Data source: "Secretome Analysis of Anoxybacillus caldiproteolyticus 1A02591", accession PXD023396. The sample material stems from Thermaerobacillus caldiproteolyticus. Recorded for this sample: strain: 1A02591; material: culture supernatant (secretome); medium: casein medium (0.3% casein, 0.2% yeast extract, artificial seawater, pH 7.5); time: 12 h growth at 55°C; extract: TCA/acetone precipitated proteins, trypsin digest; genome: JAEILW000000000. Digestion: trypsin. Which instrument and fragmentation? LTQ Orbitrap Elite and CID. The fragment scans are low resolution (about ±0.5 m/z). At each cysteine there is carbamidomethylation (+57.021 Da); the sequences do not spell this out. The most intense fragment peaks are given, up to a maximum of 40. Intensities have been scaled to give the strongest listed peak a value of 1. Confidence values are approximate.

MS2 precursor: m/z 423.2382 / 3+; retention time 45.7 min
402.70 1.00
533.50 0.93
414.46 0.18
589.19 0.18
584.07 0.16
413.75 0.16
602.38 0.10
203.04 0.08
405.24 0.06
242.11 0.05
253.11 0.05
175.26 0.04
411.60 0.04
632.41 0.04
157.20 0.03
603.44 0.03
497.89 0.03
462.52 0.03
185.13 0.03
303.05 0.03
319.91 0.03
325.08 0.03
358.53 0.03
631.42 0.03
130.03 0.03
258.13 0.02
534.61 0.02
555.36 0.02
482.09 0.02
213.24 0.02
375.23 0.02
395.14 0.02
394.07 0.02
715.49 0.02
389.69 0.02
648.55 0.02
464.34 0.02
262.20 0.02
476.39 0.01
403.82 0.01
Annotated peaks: 130.03 y1-NH3, 185.13 b2-H2O, 203.04 b2, 303.05 y3, 462.52 y9++, 482.09 b5, 497.89 y10++, 533.50 y11++, 584.07 y12++, 602.38 y6, 603.44 y6 iso1, 715.49 y7
Possible peptides:
  TTAAHAIGLEGVK: 99%
Chemical formula: C55H94N16O18 | Precursor error: -0.3 ppm | Intensity explained: 40% | Cleavages seen: 8 of 12 | Observed mass: 1266.693 Da